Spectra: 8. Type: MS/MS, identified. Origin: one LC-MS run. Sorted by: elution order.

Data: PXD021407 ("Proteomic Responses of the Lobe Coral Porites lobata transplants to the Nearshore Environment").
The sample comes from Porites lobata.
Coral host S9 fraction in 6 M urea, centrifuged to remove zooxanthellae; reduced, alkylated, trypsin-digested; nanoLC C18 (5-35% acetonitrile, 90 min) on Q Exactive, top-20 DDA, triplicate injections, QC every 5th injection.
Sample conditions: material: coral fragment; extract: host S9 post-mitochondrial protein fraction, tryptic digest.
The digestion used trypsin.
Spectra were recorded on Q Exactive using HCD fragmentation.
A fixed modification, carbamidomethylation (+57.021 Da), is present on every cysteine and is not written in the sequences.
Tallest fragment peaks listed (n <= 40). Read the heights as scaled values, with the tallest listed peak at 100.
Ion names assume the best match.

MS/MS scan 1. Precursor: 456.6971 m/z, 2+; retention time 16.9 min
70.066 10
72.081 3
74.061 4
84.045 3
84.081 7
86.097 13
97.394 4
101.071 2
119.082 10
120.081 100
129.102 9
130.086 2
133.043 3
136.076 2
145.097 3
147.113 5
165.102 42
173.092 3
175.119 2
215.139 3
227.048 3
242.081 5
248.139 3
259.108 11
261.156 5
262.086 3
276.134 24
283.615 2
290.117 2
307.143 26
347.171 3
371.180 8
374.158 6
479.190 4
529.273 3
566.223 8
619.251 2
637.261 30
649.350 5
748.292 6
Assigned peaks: y1 +K = 147.113, y2 +C = 307.143, y4 +GD = 479.190, y5 +S = 566.223, y5^2+ = 283.615, y6 +A = 637.261, b2 +FQ = 276.134, b3 +A = 347.171, y1-H2O = 129.102, y1-NH3 = 130.086, y2-NH3 = 290.117, y6-H2O = 619.251, y7-NH3 = 748.292, y7-H2O^2+ = 374.158, b2-NH3 = 259.108, a2 = 248.139, Imm-Q-NH3 = 84.045, Imm-K-NH3 = 84.081, Imm-Q = 101.071, Imm-F = 120.081, Imm-C(cam) = 133.043
Peptide call: FQASGDCK, high, 99%
Chemical formula: C37H57N11O14S
Calculated mass: 911.3807 Da
Backbone bonds with an ion: 5 of 7
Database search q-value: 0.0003
Residues whose order the peaks leave open: F1-Q2, G5-D6

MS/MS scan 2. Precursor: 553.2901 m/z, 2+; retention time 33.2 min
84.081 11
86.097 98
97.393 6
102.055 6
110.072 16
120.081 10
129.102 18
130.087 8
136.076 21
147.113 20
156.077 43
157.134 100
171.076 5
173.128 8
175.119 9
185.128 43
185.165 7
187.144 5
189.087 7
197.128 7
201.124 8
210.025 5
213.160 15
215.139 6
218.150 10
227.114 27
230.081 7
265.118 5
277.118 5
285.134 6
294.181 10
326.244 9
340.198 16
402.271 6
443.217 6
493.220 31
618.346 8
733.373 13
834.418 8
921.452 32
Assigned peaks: y1 +K = 147.113, y2 +A = 218.150, y4 +AI = 402.271, y6 +TD = 618.346, y7 +D = 733.373, y8 +T = 834.418, y9 +S = 921.452, b2 +AL = 185.128, y1-H2O = 129.102, y1-NH3 = 130.087, y2-NH3 = 201.124, a2 = 157.134, internal ST-H2O = 171.076, internal ST = 189.087, Imm-K-NH3 = 84.081, Imm-L/I = 86.097
Peptide call: ALSTDTDAIAK, high, 99%
Chemical formula: C46H80N12O19
Calculated mass: 1104.5663 Da
Backbone bonds with an ion: 7 of 10
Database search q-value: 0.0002
Residues whose order the peaks leave open: A1-L2, T6-D7, A8-I9

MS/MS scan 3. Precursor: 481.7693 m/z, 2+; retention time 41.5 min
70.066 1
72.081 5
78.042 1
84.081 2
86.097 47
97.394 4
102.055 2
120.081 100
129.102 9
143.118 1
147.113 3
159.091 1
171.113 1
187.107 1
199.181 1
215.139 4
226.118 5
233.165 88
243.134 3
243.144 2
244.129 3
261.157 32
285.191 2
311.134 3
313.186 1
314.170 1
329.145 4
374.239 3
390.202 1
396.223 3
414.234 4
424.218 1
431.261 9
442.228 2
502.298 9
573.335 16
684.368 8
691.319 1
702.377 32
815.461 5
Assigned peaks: y1 +K = 147.113, y3 +IN = 374.239, y4 +G = 431.261, y5 +A = 502.298, y6 +A = 573.335, y8 +LE = 815.461, b2 +FL = 261.157, b3 +E = 390.202, b7 = 702.377, y1-H2O = 129.102, y2-H2O = 243.144, y2-NH3 = 244.129, y4-NH3 = 414.234, b7-H2O = 684.368, a2 = 233.165, internal GI-CO = 143.118, internal GI = 171.113, internal LE-CO = 215.139, internal LE = 243.134, internal AAGI = 313.186, internal LEA = 314.170, internal EAAG = 329.145, Imm-K-NH3 = 84.081, Imm-L/I = 86.097, Imm-E = 102.055, Imm-F = 120.081
Peptide call: FLEAAGINK, high, 99%
Chemical formula: C44H71N11O13
Calculated mass: 961.5233 Da
Backbone bonds with an ion: 8 of 8
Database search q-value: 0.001
Residues whose order the peaks leave open: none

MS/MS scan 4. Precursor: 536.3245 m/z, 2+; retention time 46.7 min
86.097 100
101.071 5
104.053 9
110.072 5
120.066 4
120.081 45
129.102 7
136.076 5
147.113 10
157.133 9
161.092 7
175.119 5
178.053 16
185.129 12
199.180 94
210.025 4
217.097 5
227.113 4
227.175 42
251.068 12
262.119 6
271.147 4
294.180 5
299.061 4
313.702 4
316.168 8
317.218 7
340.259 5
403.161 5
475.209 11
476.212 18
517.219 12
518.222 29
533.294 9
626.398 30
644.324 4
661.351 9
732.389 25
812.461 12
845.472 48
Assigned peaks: y1 +K = 147.113, y3 +GL = 317.218, y5 +SE = 533.294, y6 +Q = 661.351, y7 +A = 732.389, y8 +L = 845.472, b2 +LI = 227.175, b3 +L = 340.259, y1-H2O = 129.102, y6-NH3 = 644.324, a2 = 199.180, internal LA-CO = 157.133, internal LA = 185.129, Imm-L/I = 86.097, Imm-Q = 101.071
Peptide call: LILAQSEGLK, high, 99%
Chemical formula: C48H86N12O15
Calculated mass: 1070.6336 Da
Backbone bonds with an ion: 6 of 9
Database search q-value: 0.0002
Residues whose order the peaks leave open: S6-E7, G8-L9

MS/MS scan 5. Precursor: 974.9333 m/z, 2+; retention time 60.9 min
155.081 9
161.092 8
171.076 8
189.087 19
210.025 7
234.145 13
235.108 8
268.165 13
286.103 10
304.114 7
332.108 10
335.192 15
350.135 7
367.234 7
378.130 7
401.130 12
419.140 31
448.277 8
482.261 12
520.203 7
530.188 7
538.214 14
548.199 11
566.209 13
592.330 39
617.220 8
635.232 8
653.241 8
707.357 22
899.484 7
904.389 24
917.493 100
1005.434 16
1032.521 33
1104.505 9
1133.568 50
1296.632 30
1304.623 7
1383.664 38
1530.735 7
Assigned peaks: y2 +SK = 234.145, y3 +T = 335.192, y4 +L = 448.277, y6 +GS = 592.330, y7 +D = 707.357, y9 +PI = 917.493, y10 +D = 1032.521, y11 +T = 1133.568, y12 +Y = 1296.632, y13 +S = 1383.664, y14 +F = 1530.735, b2 +ST = 189.087, b3 +D = 304.114, b4 +D = 419.140, b5 +F = 566.209, b6 +S = 653.241, y9-H2O = 899.484, b2-H2O = 171.076, b3-H2O = 286.103, b4-H2O = 401.130, b5-H2O = 548.199, b6-H2O = 635.232, a2 = 161.092, a5 = 538.214, internal FS = 235.108, internal TDD = 332.108, internal DFS = 350.135, internal DDF = 378.130
Peptide call: STDDFSYTDPIDGSLTSK, high, 99%
Chemical formula: C83H125N19O35
Calculated mass: 1947.8585 Da
Backbone bonds with an ion: 13 of 17
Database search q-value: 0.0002
Residues whose order the peaks leave open: S1-T2, P10-I11, G13-S14, S17-K18

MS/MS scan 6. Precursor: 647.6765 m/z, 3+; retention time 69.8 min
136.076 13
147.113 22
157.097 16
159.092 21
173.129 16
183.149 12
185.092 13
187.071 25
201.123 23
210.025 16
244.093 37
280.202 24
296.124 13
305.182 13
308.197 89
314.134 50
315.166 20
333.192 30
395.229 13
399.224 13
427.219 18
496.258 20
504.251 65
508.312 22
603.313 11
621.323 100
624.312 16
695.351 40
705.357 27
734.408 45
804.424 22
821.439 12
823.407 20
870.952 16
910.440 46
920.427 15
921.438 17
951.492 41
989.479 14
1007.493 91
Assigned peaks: y1 +K = 147.113, y2 +W = 333.192, y3 +Y = 496.258, y4 +Q = 624.312, y5 +A = 695.351, y6 +Q = 823.407, y7 +S = 910.440, y8 +P = 1007.493, y8^2+ = 504.251, y15^2+ = 870.952, b2 +LS = 201.123, b4 +PP = 395.229, b5 +I = 508.312, b8 +PTD = 821.439, y8-H2O = 989.479, a2 = 173.129, internal SP-CO = 157.097, internal SP = 185.092, internal PTD-H2O = 296.124, internal PPI = 308.197, internal PTD = 314.134, internal IPTD = 427.219, internal PPIPTD = 621.323, Imm-Y = 136.076, Imm-W = 159.092
Peptide call: LSPPIPTDLPSQAQYWK, high, 99%
Chemical formula: C91H137N21O26
Calculated mass: 1940.0044 Da
Backbone bonds with an ion: 12 of 16
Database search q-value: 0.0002
Residues whose order the peaks leave open: L1-S2, P6-D8

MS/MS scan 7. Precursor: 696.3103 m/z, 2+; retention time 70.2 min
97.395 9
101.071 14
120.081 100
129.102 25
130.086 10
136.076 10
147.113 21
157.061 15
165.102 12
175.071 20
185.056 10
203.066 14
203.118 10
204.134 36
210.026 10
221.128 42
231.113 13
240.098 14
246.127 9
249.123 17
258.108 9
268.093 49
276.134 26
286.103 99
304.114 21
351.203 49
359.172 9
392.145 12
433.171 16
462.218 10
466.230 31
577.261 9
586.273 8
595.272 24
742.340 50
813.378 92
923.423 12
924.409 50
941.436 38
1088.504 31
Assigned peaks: y1 +K = 147.113, y2 +G = 204.134, y3 +F = 351.203, y4 +D = 466.230, y5 +E = 595.272, y6 +F = 742.340, y7 +A = 813.378, y8 +Q = 941.436, y9 +F = 1088.504, b2 +DS = 203.066, b3 +T = 304.114, y1-H2O = 129.102, y1-NH3 = 130.086, y5-H2O = 577.261, y8-H2O = 923.423, y8-NH3 = 924.409, y8-H2O^2+ = 462.218, y10-H2O^2+ = 586.273, b2-H2O = 185.056, b3-H2O = 286.103, b4-H2O = 433.171, a2 = 175.071, internal TF-CO = 221.128, internal TF-H2O = 231.113, internal TF = 249.123, internal FQ = 276.134, internal FED = 392.145, Imm-Q = 101.071, Imm-F = 120.081
Peptide call: DSTFQAFEDFGK, high, 99%
Chemical formula: C63H86N14O22
Calculated mass: 1390.6041 Da
Backbone bonds with an ion: 10 of 11
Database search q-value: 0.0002
Residues whose order the peaks leave open: D1-S2

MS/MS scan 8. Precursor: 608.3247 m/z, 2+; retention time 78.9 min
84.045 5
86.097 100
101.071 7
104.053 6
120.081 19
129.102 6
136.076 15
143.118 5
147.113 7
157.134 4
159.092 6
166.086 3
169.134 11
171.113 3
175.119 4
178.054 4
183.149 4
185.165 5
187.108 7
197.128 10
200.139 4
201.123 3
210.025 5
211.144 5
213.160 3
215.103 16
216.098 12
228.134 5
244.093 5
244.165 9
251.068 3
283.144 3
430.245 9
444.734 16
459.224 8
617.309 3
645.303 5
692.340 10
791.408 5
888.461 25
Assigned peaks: y1 +K = 147.113, y2 +P = 244.165, y3 +W = 430.245, y5 +FD = 692.340, y6 +V = 791.408, y7 +P = 888.461, y7^2+ = 444.734, b2 +VD = 215.103, y1-H2O = 129.102, a2 = 187.108, internal PV-CO = 169.134, internal IP-CO = 183.149, internal PV = 197.128, internal IP = 211.144, internal PVFD = 459.224, internal PVFDW = 645.303, Imm-L/I = 86.097, Imm-F = 120.081, Imm-W = 159.092
Peptide call: VDIPVFDWPK, high, 99%
Chemical formula: C60H86N12O15
Calculated mass: 1214.6336 Da
Backbone bonds with an ion: 7 of 9
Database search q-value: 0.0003
Residues whose order the peaks leave open: V1-D2, F6-D7